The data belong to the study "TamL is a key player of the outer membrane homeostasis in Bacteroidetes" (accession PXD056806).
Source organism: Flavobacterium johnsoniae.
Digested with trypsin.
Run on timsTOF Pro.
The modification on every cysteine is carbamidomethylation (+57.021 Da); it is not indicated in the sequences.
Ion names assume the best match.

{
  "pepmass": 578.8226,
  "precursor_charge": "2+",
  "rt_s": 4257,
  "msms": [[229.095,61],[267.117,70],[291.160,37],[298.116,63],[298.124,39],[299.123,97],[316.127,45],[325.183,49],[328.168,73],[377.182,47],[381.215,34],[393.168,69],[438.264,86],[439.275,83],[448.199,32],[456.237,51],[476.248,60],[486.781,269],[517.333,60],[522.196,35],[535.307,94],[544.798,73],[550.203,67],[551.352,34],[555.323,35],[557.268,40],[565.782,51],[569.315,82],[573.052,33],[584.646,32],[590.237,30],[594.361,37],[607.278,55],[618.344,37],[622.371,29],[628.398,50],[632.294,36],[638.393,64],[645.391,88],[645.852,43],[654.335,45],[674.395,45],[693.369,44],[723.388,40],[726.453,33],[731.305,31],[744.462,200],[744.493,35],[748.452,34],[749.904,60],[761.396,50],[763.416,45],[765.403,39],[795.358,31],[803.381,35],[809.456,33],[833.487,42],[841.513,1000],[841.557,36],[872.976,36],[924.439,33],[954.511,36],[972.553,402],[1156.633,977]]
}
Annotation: 517.333 (y5), 645.391 (y6 +Q), 744.462 (y7 +V), 841.513 (y8 +P), 972.553 (y9 +M), 486.781 (y9(2+)), 535.307 (y10(2+) +P), 726.453 (y7-H2O), 298.124 (b3-H2O), 1156.633 (precursor), 328.168 (internal-MPV), 551.352 (internal-PVQIL)
Peptide call: SPMPVQILSGK - 0.99
Chemical formula: C51H89N13O15S; Theoretical neutral mass: 1155.6322 Da; Explained intensity: 57%; Bonds covered: 6 of 10; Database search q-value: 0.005; Precursor neutral mass: 1155.631 Da; Order taken from the database: I7-K11